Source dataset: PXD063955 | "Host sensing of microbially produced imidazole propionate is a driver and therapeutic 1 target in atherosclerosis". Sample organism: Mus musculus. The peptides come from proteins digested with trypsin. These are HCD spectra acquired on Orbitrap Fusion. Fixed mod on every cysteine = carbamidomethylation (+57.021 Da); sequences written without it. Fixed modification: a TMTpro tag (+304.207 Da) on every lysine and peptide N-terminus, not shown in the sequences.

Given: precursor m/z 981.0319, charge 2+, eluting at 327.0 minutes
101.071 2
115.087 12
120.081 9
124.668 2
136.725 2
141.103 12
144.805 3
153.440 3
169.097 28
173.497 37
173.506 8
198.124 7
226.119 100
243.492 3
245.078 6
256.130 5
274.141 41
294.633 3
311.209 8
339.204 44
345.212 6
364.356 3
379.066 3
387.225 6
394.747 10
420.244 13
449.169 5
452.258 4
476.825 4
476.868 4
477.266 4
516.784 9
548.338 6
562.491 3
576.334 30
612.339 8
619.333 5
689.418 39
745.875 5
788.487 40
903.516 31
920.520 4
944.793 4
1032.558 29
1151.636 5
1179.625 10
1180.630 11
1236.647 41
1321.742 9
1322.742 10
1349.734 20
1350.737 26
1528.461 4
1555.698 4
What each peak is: imm Q 101.071; imm F 120.081; PA-CO internal 141.103; PA internal 169.097; PQ-CO internal 198.124; PQ internal 226.119; DE internal 245.078; y3-H2O 256.130; y3 274.141; LPQ internal 339.204; y4 387.225; b1 420.244; DEFG internal 449.169; b2 477.266; a3 548.338; b3 576.334; y6 612.339; b4 689.418; b5 788.487; b6 903.516; b7 1032.558; a8 1151.636; b8 1179.625; b8 iso1 1180.630; b9 1236.647; a10 1321.742; a10 iso1 1322.742; b10 1349.734; b10 iso1 1350.737
Proposed peptides: {"DGVLVDEFGLPQIPAS": "99%"}
Formula: C83[13C]7H142N18[15N]2O28
Theoretical neutral mass: 1960.0478 Da
Matched intensity: 80%
Bond coverage: 12 of 15
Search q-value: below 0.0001
From protein: Charged multivesicular body protein 5 (Chmp5, Q9D7S9)
Location: 204-219
Observed mass: 1960.049 Da
Residues the ladder does not order: P11-Q12, P14-S16